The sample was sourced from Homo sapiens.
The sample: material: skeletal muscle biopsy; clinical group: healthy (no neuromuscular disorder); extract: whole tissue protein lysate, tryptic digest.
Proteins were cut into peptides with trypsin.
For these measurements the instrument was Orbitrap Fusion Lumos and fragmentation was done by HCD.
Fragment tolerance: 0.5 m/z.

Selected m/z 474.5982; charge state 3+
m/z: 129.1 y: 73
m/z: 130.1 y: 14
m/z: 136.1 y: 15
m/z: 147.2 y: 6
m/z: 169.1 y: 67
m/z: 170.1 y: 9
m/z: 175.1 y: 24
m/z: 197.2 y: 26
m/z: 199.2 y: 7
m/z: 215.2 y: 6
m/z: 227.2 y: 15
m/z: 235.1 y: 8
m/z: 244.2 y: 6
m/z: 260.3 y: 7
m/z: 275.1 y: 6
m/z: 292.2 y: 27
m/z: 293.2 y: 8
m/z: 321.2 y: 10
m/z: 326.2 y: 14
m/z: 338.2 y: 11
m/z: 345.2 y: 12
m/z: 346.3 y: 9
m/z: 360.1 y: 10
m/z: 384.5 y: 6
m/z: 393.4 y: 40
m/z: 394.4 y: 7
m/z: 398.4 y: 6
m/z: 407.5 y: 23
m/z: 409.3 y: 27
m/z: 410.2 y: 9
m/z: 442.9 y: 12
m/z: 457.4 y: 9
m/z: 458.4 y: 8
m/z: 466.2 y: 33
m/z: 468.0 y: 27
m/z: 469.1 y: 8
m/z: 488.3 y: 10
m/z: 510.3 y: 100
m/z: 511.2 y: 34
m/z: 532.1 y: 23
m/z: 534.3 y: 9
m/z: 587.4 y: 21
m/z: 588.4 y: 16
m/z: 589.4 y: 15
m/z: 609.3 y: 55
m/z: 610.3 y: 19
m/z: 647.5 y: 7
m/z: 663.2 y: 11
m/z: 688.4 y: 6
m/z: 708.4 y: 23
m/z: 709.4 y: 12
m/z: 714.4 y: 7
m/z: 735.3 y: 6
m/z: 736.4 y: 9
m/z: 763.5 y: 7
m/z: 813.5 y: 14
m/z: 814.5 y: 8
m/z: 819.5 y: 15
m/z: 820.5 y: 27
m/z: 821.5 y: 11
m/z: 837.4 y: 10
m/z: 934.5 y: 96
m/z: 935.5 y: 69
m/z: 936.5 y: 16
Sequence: PVYKPEVVTAYR (99%)
Mods: none; Chemical formula: C67H104N16O18; Mass error: +0.9 ppm; Intensity explained: 59%; Bonds covered: 11 of 11; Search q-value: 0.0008; Protein's organism: Homo sapiens; Precursor neutral mass: 1420.773 Da; Peptide ends: one end was not made by the enzyme; Residues the ladder does not order: none
What each peak is: 136.1: immonium Y | 169.1: a2 | 175.1: y1 | 197.2: b2 | 321.2: y2-NH3 | 338.2: y2 | 360.1: b3 | 398.4: b7-H2O²⁺ | 407.5: b7²⁺ | 409.3: y3 | 410.2: y3 isotope | 468.0: y8²⁺ | 488.3: b4 | 510.3: y4 | 511.2: y4 isotope | 532.1: y9²⁺ | 609.3: y5 | 610.3: y5 isotope | 663.2: y11²⁺ | 708.4: y6 | 709.4: y6 isotope | 714.4: b6 | 813.5: b7 | 814.5: b7 isotope | 837.4: y7 | 934.5: y8 | 935.5: y8 isotope